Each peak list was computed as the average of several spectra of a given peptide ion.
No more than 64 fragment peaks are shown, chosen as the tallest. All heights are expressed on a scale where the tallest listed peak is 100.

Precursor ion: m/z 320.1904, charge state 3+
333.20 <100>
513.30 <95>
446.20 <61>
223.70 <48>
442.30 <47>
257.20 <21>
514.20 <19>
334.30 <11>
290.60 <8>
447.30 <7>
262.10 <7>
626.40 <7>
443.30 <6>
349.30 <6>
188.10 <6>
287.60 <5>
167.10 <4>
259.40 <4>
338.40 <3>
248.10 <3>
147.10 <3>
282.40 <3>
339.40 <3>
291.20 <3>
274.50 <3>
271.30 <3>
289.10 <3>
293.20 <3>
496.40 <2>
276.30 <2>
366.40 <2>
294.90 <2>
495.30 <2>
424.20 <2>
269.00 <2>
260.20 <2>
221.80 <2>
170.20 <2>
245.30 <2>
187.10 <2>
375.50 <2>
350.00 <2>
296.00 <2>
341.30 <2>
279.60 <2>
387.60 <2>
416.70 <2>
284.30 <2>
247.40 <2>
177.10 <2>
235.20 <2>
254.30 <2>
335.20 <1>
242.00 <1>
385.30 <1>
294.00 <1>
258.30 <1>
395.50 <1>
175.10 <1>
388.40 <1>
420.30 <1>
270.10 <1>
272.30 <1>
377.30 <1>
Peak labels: 147.10 = y1 +K; 262.10 = y2 +D; 333.20 = y3 +A; 446.20 = y4 +L; 223.70 = y4(2+); 442.30 = b4; 513.30 = b5 +A; 257.20 = b5(2+); 626.40 = b6 +L; 349.30 = b7(2+) +A; 495.30 = b5-H2O; 443.30 = b4 iso1; 447.30 = y4 iso1; 514.20 = b5 iso1
Candidates:
1) KIEAALADK: very strong, 99%
Explained intensity: 78%
Taxon: Escherichia coli
Stretches of unproven order: K1-A4

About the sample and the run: Taxonomy: Escherichia coli. Spectra were acquired by CID fragmentation. Fragment tolerance: 0.5 m/z.